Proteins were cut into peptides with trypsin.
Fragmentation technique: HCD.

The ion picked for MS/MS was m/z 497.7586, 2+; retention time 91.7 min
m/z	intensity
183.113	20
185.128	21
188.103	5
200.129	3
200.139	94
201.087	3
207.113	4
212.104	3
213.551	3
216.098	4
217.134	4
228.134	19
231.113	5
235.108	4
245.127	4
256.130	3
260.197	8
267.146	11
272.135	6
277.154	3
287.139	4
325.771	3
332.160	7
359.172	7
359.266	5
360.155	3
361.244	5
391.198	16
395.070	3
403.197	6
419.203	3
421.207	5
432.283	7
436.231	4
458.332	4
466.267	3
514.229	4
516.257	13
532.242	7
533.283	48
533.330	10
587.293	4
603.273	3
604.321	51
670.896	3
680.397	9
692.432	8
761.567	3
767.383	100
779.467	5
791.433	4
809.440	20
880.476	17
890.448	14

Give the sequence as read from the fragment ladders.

The neutral mass is 993.503 Da for the 2+ precursor at m/z 497.7586.

y series, C-terminal residue first, counted from water plus a proton (19.018):
y ion 436.231: +417.213 = a gap of unknown composition
y ion 533.283: +97.052 = P
y ion 604.321: +71.038 = A
y ion 767.383: +163.062 = Y
y ion 880.476: +113.093 = L/I
Delta (MH+ - last y): 114.03 = N

The b ions, taken from the N-terminus, build up from a proton (1.007):
b2 228.134: +227.127 = perhaps A + R, or L/I + N, or Q + V (order unknown)
b3 391.198: +163.064 = Y

These singly charged ions give only part of the sequence: NLYAP(417.213 Da). Any L could be I.

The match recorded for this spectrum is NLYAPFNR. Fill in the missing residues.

417.213 Da is FNR, whose residues add up to 417.212.
Peptide mass: 993.503 Da (calculated).

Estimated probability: 0.99
Assigned peaks:
* 200.139 = a2+
* 207.113 = YA-CO internal
* 217.134 = PF-CO internal
* 228.134 = b2+
* 235.108 = YA internal
* 245.127 = PF internal
* 267.146 = y4++
* 272.135 = y2-NH3+
* 277.154 = LY internal
* 332.160 = YAP internal
* 359.172 = PFN internal
* 391.198 = b3+
* 419.203 = y3-NH3+
* 436.231 = y3+
* 516.257 = y4-NH3+
* 533.283 = y4+
* 587.293 = y5-NH3+
* 604.321 = y5+
* 767.383 = y6+
* 880.476 = y7+
Likely co-fragmented peptide: LAEFTATIK (2+, m/z 497.28): b2+ 185.128, y2+ 260.197, y3+ 361.244, y4+ 432.283, y5+ 533.330, y6+ 680.397, y7+ 809.440